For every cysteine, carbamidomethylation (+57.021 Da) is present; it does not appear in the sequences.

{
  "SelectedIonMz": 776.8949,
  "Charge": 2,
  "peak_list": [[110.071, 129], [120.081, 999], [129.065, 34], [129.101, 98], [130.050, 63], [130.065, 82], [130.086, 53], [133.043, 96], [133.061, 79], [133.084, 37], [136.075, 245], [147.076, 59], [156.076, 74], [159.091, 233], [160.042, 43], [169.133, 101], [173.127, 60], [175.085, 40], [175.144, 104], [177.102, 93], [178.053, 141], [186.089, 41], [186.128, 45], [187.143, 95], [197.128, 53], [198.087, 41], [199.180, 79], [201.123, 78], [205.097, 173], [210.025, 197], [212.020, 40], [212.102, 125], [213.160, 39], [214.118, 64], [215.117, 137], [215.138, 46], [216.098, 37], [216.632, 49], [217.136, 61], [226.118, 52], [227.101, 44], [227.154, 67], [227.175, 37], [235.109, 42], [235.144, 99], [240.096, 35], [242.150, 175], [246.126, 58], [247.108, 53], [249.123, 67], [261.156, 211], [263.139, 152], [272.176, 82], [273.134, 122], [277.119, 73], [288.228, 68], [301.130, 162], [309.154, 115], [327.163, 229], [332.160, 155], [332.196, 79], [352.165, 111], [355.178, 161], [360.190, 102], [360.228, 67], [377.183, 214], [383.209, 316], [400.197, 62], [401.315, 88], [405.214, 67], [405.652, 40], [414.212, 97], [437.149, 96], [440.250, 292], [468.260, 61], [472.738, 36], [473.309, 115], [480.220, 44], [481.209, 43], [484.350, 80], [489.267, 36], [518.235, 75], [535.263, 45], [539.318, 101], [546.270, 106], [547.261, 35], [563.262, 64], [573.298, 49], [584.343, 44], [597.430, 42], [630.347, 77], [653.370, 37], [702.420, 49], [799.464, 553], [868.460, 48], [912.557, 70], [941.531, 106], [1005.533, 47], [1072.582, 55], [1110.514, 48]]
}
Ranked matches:
1. FGFECLPTQLVNK	0.99
Calculated mass: 1551.7756 Da; Bonds covered: 9 of 12; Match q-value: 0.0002; Source protein: Septin-14 (Septin14, Q9DA97); Protein positions: 32-44; Precursor neutral mass: 1551.775 Da; Residues the ladder does not order: F1-G2, T8-Q9, N12-K13
Fragment annotation: {"120.081": "imm(F)", "129.101": "y1-H2O", "130.086": "y1-NH3", "133.043": "imm(C(cam))", "177.102": "a2", "205.097": "b2", "261.156": "y2", "352.165": "b3", "360.228": "y3", "437.149": "internal FEC", "440.250": "internal LPTQ", "473.309": "y4", "481.209": "b4", "539.318": "internal PTQLV", "584.343": "y5-NH3", "702.420": "y6", "799.464": "y7", "912.557": "y8", "1072.582": "y9"}

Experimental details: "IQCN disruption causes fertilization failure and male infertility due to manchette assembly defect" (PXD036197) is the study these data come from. Sample organism: Mus musculus. Conditions of this sample: strain: C57BL/6J; material: testis; time: 8 weeks of age; extract: calmodulin immunoprecipitation eluate. Protease: trypsin. Which instrument? Q Exactive HF. Processing: isotope clusters collapsed and converted to charge 1; other peaks left as measured.